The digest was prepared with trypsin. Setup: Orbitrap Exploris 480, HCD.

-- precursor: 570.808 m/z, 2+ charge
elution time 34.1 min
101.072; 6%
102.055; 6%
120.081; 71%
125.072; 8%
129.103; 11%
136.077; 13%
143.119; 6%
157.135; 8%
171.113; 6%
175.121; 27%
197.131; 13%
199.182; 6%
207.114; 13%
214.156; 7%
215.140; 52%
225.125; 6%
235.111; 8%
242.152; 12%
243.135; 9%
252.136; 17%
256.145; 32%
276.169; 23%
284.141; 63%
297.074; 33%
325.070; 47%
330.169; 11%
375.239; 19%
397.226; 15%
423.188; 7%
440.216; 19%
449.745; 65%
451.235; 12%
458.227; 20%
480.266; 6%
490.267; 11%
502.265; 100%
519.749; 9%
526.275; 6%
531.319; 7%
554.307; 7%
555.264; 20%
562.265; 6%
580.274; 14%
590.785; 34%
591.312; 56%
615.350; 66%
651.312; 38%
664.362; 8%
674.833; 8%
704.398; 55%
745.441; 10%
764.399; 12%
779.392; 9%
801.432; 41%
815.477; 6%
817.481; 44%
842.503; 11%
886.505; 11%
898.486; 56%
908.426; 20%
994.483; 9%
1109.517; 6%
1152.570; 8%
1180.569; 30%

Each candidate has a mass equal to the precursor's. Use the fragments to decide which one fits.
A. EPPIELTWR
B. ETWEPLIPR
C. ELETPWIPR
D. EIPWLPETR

Answer: D
b and y ions matched in the spectrum: 1 for A, 1 for B, 4 for C and 9 for D.

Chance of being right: 99%
Matched peaks: 102.06 a1 | 175.12 y1 | 215.14 a2 | 225.13 b2-H2O | 243.14 b2 | 276.17 y2 | 397.23 int. IPW | 449.75 y7++ | 502.27 y4 | 526.28 b4 | 615.35 y5 | 801.43 y6 | 898.49 y7
Apparently also in the isolation window: GHYTRFEFAAPATAIAEFER, 4+, precursor 571.79. Ions: 451.24 y3 | 580.27 y4 | 651.31 y5 | 764.40 y6 | 1180.57 b10